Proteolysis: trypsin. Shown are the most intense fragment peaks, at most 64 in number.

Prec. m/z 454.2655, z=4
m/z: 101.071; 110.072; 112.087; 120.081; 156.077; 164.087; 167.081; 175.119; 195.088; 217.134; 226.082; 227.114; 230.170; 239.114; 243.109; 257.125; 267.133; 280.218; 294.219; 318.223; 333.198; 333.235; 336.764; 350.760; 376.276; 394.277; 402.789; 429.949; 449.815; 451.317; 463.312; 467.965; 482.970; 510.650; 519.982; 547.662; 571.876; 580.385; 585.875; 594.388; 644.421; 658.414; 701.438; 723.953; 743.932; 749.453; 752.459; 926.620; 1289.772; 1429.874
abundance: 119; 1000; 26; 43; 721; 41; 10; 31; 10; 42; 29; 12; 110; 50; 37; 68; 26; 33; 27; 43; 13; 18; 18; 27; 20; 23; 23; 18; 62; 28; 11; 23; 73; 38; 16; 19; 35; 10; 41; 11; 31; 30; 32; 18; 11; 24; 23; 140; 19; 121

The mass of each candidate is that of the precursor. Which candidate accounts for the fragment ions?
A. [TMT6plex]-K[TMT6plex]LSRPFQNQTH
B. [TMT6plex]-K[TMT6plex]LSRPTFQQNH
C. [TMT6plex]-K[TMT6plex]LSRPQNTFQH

A

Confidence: 99%
Interpreted peaks: 101.07 [immonium Q]; 110.07 [immonium H]; 112.09 [immonium R-NH3]; 120.08 [immonium F]; 156.08 [y1]; 230.17 [tag ion]; 239.11 [y2-H2O]; 243.11 [int(QN)]; 257.13 [y2]; 294.22 [b1++]; 350.76 [b2++]; 394.28 [b3++]; 519.98 [b9+++]; 585.88 [b6-NH3++]; 594.39 [b6++]; 658.41 [b7++]; 926.62 [b4-NH3]; 1429.87 [b8]